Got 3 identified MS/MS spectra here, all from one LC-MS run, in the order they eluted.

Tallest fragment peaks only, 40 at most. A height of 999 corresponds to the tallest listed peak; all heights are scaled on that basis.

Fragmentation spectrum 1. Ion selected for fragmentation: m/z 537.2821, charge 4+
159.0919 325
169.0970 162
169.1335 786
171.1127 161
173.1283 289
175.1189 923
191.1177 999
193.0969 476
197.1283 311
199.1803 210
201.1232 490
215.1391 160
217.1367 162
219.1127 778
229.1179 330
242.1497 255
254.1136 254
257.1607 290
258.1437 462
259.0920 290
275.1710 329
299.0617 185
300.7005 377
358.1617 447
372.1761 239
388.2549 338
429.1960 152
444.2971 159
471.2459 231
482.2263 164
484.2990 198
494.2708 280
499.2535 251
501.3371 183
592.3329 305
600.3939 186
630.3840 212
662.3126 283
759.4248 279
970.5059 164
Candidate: PSSINYMVAPVTGNDVGIRR
Assignment confidence: 0.90
Neutral mass: 2145.099 Da
Fragment ions: {"175.1189": "y1", "600.3939": "y5", "300.7005": "y5++", "494.2708": "y9++", "592.3329": "y11++", "499.2535": "b5", "662.3126": "b6", "484.2990": "y4-NH3", "970.5059": "y9-NH3", "254.1136": "b3-H2O", "482.2263": "b5-NH3", "258.1437": "int. VTG"}

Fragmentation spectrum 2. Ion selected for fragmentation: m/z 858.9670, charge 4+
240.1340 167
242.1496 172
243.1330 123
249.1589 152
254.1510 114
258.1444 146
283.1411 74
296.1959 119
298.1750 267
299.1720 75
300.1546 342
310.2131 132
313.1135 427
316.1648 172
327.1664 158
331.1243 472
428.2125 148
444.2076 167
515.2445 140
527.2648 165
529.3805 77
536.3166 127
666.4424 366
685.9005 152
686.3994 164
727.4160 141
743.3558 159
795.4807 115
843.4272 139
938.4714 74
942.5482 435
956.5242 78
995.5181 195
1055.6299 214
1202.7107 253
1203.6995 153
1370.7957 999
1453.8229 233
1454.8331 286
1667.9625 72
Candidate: DSQIADILSTSGTVVTITIM[Oxidation]PAFIFEHIIKR
Assignment confidence: 0.90
Neutral mass: 3431.839 Da
Fragment ions: {"529.3805": "y4", "666.4424": "y5", "795.4807": "y6", "942.5482": "y7", "1055.6299": "y8", "1202.7107": "y9", "1370.7957": "y11", "685.9005": "y11++", "331.1243": "b3", "444.2076": "b4", "515.2445": "b5", "743.3558": "b7", "1453.8229": "y12-CH4SO", "1667.9625": "y14-CH4SO", "313.1135": "b3-H2O", "240.1340": "int. GTV-H2O", "242.1496": "int. QI", "258.1444": "int. GTV", "300.1546": "int. IAD", "316.1648": "int. PAF", "428.2125": "int. QIAD", "686.3994": "y11++ iso1", "1454.8331": "y12-CH4SO iso1"}

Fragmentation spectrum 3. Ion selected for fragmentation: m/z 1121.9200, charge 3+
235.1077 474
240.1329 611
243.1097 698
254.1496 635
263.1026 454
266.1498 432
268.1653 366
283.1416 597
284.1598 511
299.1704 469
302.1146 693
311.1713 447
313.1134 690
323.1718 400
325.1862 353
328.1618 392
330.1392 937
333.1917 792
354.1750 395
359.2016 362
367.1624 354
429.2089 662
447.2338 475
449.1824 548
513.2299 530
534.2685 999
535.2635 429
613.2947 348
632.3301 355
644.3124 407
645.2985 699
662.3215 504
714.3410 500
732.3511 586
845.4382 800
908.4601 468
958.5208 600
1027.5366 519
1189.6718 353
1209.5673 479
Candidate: KQDATSTIISITNNVIGQGLVWDFVQSNWK picked at isotope +1
Assignment confidence: 0.85
Other candidates: none of these (0.15)
Neutral mass: 3362.738 Da (M+1 peak)
Fragment ions: {"333.1917": "y2", "447.2338": "y3", "534.2685": "y4", "662.3215": "y5", "908.4601": "y7", "1209.5673": "y9", "732.3511": "b7", "845.4382": "b8", "958.5208": "b9", "644.3124": "y5-H2O", "645.2985": "y5-NH3", "240.1329": "b2-NH3", "354.1750": "b3-H2O", "613.2947": "b6-H2O", "714.3410": "b7-H2O", "1027.5366": "b10-H2O", "235.1077": "int. DF-CO", "243.1097": "int. GQG", "263.1026": "int. DF", "299.1704": "int. IGQ", "302.1146": "int. WD", "328.1618": "int. NNV", "330.1392": "int. TNN", "429.2089": "int. TNNV", "449.1824": "int. WDF"}

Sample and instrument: Sample species: Homo sapiens. Conditions of this sample: material: urinary exosomes. The digesting enzyme was trypsin. Fragment ions were generated by HCD.